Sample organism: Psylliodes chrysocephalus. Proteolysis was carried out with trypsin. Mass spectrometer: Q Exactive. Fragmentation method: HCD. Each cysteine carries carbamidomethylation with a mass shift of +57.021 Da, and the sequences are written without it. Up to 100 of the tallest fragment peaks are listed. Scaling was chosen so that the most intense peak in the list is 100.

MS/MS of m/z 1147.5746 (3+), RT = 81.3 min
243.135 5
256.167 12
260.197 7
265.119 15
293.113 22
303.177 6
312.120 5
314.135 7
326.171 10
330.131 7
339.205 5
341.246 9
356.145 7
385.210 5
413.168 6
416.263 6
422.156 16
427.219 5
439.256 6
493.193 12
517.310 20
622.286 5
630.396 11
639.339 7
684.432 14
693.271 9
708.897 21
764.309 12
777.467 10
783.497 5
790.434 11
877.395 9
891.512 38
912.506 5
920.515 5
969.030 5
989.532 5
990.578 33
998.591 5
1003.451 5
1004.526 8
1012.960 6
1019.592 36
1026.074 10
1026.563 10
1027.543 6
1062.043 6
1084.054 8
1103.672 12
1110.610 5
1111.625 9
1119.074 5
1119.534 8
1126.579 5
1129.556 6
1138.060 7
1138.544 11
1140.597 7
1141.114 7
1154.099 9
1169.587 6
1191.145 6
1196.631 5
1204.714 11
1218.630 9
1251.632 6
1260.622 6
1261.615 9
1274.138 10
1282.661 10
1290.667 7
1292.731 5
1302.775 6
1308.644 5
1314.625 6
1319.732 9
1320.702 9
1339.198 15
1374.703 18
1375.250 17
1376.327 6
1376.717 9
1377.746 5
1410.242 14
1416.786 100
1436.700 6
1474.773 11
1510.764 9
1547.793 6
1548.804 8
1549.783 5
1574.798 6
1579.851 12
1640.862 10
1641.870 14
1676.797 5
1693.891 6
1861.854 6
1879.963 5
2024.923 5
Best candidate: YEEAEAALQEAIDKDANYPDTLVNFITLQR
Assignment confidence: 90%
Elemental formula: C152H234N38O53; Calculated mass: 3439.6783 Da; Matched intensity: 58%; Observed mass: 3439.702 Da
Explained peaks: 256.167 -> int(AAL); 265.119 -> a2; 293.113 -> b2; 303.177 -> y2; 312.120 -> int(EEA-18); 314.135 -> int(PDT); 330.131 -> int(EEA); 385.210 -> int(EAAL); 416.263 -> y3; 422.156 -> b3; 427.219 -> int(PDTL); 493.193 -> b4; 517.310 -> y4; 630.396 -> y5; 693.271 -> b6; 708.897 -> y12^2; 764.309 -> b7; 777.467 -> y6; 790.434 -> y13^2; 877.395 -> b8; 891.512 -> y7; 990.578 -> y8; 1004.526 -> y17^2; 1012.960 -> b18^2; 1062.043 -> y18^2; 1103.672 -> y9; 1154.099 -> y20^2; 1204.714 -> y10; 1218.630 -> y21^2; 1274.138 -> y22-17^2; 1282.661 -> y22^2; 1319.732 -> y11; 1339.198 -> y23^2; 1374.703 -> y24^2; 1410.242 -> y25^2; 1416.786 -> y12; 1474.773 -> y26^2; 1574.798 -> y28^2; 1579.851 -> y13; 1676.797 -> b15; 1693.891 -> y14; 1861.854 -> b17; 1879.963 -> y16; 2024.923 -> b18